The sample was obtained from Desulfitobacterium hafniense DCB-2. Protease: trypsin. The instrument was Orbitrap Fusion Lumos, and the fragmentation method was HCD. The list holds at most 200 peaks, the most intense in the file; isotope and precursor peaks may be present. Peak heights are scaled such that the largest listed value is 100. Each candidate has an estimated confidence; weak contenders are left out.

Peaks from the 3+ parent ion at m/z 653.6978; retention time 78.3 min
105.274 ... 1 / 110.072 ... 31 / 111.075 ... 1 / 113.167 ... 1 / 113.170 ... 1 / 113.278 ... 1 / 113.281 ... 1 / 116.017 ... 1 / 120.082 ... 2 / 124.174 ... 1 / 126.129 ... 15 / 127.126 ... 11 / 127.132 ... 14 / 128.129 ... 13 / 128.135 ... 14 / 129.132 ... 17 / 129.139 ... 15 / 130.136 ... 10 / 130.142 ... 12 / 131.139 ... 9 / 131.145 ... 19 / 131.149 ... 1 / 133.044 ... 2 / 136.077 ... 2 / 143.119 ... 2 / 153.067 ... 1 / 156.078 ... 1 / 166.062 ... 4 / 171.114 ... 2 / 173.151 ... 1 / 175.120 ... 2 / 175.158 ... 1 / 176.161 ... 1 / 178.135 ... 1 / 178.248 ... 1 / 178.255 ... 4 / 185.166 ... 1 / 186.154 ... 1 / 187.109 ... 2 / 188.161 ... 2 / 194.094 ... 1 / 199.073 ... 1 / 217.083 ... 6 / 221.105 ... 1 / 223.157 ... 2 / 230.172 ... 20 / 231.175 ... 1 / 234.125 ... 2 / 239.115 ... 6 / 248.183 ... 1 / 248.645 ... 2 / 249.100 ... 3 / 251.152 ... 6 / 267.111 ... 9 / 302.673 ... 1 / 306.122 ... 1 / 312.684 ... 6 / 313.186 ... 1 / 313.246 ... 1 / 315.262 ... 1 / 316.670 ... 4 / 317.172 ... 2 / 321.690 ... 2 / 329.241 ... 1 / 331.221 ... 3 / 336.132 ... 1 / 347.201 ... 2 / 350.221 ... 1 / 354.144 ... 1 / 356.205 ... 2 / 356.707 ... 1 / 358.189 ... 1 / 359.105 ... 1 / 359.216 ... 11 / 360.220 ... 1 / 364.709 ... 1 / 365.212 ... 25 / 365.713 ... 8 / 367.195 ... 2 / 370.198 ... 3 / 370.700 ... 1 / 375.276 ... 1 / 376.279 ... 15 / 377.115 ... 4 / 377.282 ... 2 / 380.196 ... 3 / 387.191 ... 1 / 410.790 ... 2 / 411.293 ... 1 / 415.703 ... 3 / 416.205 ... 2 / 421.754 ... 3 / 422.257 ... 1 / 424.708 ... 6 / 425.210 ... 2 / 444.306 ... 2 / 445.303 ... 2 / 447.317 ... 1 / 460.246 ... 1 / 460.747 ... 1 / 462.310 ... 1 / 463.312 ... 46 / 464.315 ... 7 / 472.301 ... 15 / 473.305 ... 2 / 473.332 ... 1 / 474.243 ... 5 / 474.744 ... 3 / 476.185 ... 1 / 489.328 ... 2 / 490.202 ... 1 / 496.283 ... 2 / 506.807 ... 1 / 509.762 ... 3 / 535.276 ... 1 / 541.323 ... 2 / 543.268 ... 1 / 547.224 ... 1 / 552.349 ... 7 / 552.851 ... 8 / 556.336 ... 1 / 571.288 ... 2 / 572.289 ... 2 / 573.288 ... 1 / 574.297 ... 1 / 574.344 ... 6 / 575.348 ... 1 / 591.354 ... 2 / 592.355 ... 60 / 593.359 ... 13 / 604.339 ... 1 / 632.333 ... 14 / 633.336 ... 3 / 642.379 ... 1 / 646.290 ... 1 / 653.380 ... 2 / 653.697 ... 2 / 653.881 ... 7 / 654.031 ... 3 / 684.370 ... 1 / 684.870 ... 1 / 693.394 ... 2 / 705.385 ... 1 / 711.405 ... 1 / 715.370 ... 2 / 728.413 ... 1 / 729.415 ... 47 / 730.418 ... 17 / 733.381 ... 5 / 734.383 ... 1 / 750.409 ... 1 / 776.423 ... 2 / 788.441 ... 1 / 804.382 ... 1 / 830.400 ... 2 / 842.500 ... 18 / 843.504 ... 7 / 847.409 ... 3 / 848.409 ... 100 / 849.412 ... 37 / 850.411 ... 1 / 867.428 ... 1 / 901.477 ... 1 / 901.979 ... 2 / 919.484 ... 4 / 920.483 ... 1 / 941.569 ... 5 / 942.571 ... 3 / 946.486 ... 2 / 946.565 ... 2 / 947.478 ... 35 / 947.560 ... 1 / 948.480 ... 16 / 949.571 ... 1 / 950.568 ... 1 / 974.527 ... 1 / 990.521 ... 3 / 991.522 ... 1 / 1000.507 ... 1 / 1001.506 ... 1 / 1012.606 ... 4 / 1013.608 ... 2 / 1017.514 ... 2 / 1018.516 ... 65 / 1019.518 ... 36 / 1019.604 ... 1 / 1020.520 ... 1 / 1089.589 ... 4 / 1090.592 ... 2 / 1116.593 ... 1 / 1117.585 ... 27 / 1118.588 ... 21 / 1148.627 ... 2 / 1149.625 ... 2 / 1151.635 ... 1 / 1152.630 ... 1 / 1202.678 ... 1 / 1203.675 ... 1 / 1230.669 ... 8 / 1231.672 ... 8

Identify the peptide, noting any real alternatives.
* (tmt)-EIC(cam)TDVAVIHESK(tmt), 99%

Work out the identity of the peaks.
110.072 Imm-H; 111.075 Imm-H iso1; 126.129 reporter ion; 127.126 reporter ion; 127.132 reporter ion; 128.129 reporter ion; 128.135 reporter ion; 129.132 reporter ion; 129.139 reporter ion; 130.136 reporter ion; 130.142 reporter ion; 131.139 reporter ion; 131.145 reporter ion; 131.149 reporter ion; 133.044 Imm-C(cam); 143.119 internal VA-CO; 171.114 internal VA; 199.073 internal TD-H2O; 217.083 internal TD; 223.157 y2-H2O²⁺; 230.172 tag ion; 231.175 tag ion iso1; 239.115 internal HE-CO; 249.100 internal HE-H2O; 251.152 internal IH; 267.111 internal HE; 331.221 a1; 336.132 internal HES-H2O; 350.221 internal VIH; 354.144 internal HES; 356.205 y4-H2O²⁺; 356.707 y4-H2O²⁺ iso1; 359.105 internal C(cam)TD-H2O; 359.216 b1; 360.220 b1 iso1; 365.212 y4²⁺; 365.713 y4²⁺ iso1; 376.279 y1; 377.115 internal C(cam)TD; 377.282 y1 iso1; 380.196 internal IHE; 387.191 internal TDVA; 421.754 y5²⁺; 422.257 y5²⁺ iso1; 444.306 a2; 445.303 y2-H2O; 463.312 y2; 464.315 y2 iso1; 472.301 b2; 473.305 b2 iso1; 476.185 internal C(cam)TDV; 490.202 internal IC(cam)TD; 506.807 y7²⁺; 556.336 y8²⁺; 574.344 y3-H2O; 575.348 y3-H2O iso1; 592.355 y3; 593.359 y3 iso1; 604.339 a3; 632.333 b3; 633.336 b3 iso1; 653.697 precursor³⁺; 654.031 precursor³⁺ iso1; 684.370 b10²⁺; 684.870 b10²⁺ iso1; 705.385 a4; 711.405 y4-H2O; 715.370 b4-H2O; 729.415 y4; 730.418 y4 iso1; 733.381 b4; 734.383 b4 iso1; 830.400 b5-H2O; 842.500 y5; 843.504 y5 iso1; 848.409 b5; 849.412 b5 iso1; 850.411 b5 iso2; 919.484 a6; 920.483 a6 iso1; 941.569 y6; 942.571 y6 iso1; 947.478 b6; 948.480 b6 iso1; 990.521 a7; 991.522 a7 iso1; 1000.507 b7-H2O; 1001.506 b7-H2O iso1; 1012.606 y7; 1013.608 y7 iso1; 1018.516 b7; 1019.518 b7 iso1; 1020.520 b7 iso2; 1089.589 a8; 1090.592 a8 iso1; 1117.585 b8; 1118.588 b8 iso1; 1202.678 a9; 1203.675 a9 iso1; 1230.669 b9; 1231.672 b9 iso1

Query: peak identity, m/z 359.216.
The ion observed at m/z 359.216 is b1. It represents the first residue (E), charge 1+.

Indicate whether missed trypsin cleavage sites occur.
No missed sites.

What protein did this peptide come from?
Methionine import ATP-binding protein MetN (metN, Q24QI5), residues 206 to 218.